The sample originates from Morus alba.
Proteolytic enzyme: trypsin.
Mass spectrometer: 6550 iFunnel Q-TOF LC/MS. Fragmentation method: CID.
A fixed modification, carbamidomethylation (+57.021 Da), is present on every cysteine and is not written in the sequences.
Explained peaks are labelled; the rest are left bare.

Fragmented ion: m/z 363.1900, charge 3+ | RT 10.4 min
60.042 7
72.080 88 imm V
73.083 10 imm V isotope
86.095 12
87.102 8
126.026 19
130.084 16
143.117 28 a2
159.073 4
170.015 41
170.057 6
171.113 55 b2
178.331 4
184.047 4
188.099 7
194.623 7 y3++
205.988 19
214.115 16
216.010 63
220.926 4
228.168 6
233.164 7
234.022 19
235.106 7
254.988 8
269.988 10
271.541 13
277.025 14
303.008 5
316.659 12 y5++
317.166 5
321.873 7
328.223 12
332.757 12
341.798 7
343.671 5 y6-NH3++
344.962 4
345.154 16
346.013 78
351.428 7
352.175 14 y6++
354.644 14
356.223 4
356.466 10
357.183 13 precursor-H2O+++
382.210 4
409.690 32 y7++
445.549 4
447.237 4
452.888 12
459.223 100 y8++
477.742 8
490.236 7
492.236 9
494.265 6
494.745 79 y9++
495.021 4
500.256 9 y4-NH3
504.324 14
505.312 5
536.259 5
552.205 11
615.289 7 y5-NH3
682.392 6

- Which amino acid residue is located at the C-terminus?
  R (arginine).

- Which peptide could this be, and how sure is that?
  - VAVDADEGRR [99%]

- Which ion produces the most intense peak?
  Identity of m/z 459.223: y8++ - the last 8 residues (VDADEGRR), charge 2+.

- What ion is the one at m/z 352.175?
  m/z 352.175 represents y6++, namely the last 6 residues (ADEGRR), charge 2+.

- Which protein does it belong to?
  Importin subunit alpha (L484_007752, W9RID2, Morus notabilis), residues 18 to 27.